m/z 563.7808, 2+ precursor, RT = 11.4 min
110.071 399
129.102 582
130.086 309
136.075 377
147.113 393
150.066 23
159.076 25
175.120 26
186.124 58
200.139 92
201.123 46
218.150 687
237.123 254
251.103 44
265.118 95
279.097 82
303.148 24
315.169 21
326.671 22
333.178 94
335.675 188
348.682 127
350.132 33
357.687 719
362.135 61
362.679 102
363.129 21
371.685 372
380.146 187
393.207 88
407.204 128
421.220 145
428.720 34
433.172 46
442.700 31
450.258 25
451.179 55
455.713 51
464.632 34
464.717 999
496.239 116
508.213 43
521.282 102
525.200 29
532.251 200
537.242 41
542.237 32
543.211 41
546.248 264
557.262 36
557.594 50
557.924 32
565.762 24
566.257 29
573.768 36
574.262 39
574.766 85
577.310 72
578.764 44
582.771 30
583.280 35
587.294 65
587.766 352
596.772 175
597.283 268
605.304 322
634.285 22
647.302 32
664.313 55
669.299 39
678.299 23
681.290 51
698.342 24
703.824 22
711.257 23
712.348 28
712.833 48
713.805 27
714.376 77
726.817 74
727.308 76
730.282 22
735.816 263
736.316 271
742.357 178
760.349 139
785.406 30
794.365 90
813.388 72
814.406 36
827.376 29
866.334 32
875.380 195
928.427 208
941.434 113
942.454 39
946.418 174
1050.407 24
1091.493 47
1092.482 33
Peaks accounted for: 147.113 y1 +K, 218.150 y2 +A, 566.257 y5 +C(+71.04)SS, 681.290 y6 +D, 794.365 y7 +L, 941.434 y8 +F, 186.124 b2 +GK, 129.102 y1-H2O, 130.086 y1-NH3, 200.139 y2-H2O, 201.123 y2-NH3
Best candidate: GKFLDC(+71.04)SSAK (very low)
Observed mass: 1125.547 Da

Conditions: The sample was taken from Akkermansia muciniphila ATCC BAA-835. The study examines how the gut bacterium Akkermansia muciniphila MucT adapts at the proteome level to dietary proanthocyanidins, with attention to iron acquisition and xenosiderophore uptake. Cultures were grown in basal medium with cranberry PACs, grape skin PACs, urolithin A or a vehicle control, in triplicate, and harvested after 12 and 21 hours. Sample conditions: strain: MucT (ATCC BAA-835); material: cells; medium: basal medium; treatment: vehicle control; time: 12 h. Proteolysis was carried out with trypsin. Run on Orbitrap Exploris 480, fragmented with HCD.